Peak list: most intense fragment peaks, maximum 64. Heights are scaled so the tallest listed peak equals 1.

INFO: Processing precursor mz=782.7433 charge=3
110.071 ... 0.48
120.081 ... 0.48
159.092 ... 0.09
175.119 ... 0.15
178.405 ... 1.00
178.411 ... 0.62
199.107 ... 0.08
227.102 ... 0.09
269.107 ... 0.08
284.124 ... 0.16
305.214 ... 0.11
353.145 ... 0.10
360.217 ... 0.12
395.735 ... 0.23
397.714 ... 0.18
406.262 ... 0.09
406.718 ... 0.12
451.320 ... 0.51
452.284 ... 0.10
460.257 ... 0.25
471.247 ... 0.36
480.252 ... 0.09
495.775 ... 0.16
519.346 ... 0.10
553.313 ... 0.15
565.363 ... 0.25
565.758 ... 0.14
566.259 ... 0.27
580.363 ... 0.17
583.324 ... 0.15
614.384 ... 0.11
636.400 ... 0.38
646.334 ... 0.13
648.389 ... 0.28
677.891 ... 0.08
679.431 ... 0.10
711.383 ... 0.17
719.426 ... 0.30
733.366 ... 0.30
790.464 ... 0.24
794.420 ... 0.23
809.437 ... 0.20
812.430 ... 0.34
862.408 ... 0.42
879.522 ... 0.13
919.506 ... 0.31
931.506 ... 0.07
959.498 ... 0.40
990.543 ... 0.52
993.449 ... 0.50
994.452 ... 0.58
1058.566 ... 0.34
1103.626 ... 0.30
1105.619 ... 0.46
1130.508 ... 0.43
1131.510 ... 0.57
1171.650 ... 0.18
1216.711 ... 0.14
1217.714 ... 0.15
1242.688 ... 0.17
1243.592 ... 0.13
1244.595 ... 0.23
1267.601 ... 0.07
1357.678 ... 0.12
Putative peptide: [TMTpro]-TIEAAEALLHMESPTC[Carbamidomethyl]LR, 0.99
Mods: a TMTpro tag on the N-terminus and carbamidomethylation on C16; Elemental formula: C94[13C]7H169N25[15N]2O32S2; Calculated monoisotopic mass: 2345.2044 Da; Mass error: +1.6 ppm; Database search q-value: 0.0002; From protein: ETS-related transcription factor Elf-2 (ELF2, Q15723); Protein positions: 95-112; Stretches of unproven order: P14-L17
Fragment ions:
  994.45 y8 isotope
  1131.51 y9 isotope
  990.54 b7
  993.45 y8
  110.07 immonium H
  1130.51 y9
  862.41 y7
  919.51 b6
  1103.63 b8
  719.43 b4
  733.37 y6
  648.39 b3
  790.46 b5
  1217.71 b9 isotope
  175.12 y1
  565.76 y9^2
  1216.71 b9
  1243.59 y10
  646.33 y5
  305.21 whole tag
  519.35 b2
  406.26 b1

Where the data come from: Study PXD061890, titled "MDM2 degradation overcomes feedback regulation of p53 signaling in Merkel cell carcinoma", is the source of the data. The sample originates from Homo sapiens. Cleavage enzyme: trypsin. Data were collected with HCD fragmentation on Orbitrap Fusion Lumos.